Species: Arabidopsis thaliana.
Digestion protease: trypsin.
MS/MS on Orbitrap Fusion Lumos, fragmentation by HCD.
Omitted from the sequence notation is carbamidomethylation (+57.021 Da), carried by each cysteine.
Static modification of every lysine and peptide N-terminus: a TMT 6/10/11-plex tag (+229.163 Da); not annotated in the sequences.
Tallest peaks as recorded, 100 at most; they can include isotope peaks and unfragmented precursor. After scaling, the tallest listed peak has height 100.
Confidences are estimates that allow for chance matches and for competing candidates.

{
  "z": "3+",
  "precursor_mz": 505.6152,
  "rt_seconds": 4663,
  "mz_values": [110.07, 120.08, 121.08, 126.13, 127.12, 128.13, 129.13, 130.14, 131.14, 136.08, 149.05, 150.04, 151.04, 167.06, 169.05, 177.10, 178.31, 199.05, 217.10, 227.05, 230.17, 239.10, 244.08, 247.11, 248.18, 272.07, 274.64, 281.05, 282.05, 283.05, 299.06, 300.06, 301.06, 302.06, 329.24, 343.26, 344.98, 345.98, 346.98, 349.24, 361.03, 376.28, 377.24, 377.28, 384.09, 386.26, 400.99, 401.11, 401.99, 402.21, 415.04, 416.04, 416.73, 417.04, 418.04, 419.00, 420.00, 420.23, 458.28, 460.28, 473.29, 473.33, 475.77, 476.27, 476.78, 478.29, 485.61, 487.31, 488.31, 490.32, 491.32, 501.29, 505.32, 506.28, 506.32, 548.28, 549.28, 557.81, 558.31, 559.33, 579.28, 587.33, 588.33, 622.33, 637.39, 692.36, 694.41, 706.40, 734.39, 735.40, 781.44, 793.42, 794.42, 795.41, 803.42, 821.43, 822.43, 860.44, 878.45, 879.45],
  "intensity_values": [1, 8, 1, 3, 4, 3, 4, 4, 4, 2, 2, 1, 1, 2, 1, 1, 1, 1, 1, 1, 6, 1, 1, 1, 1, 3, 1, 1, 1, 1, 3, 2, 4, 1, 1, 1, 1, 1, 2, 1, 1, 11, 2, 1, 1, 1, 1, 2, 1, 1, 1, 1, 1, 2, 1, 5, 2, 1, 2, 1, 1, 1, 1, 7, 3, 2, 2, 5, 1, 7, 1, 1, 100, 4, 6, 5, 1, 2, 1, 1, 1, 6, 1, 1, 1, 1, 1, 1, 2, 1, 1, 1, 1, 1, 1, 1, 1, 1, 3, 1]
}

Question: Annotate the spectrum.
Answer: 376.28 = y1+ +K, 490.32 = y2+ +N, 637.39 = y3+ +F, 694.41 = y4+ +G, 781.44 = y5+ +S, 343.26 = b1+ +I, 458.28 = b2+ +D, 587.33 = b3+ +E, 734.39 = b4+ +F, 821.43 = b5+ +S, 878.45 = b6+ +G, 473.29 = y2-NH3+, 803.42 = b5-H2O+, 860.44 = b6-H2O+, 559.33 = a3+, 706.40 = a4+, 120.08 = immonium F, 230.17 = cleaved tag, 126.13 = tag reporter, 127.12 = tag reporter, 128.13 = tag reporter, 129.13 = tag reporter, 130.14 = tag reporter, 131.14 = tag reporter, 121.08 = immonium F 13C, 377.28 = y1+ 13C, 491.32 = y2+ 13C, 588.33 = b3+ 13C, 735.40 = b4+ 13C, 822.43 = b5+ 13C, 879.45 = b6+ 13C

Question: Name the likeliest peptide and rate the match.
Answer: {"IDEFSGFNK": "99%"}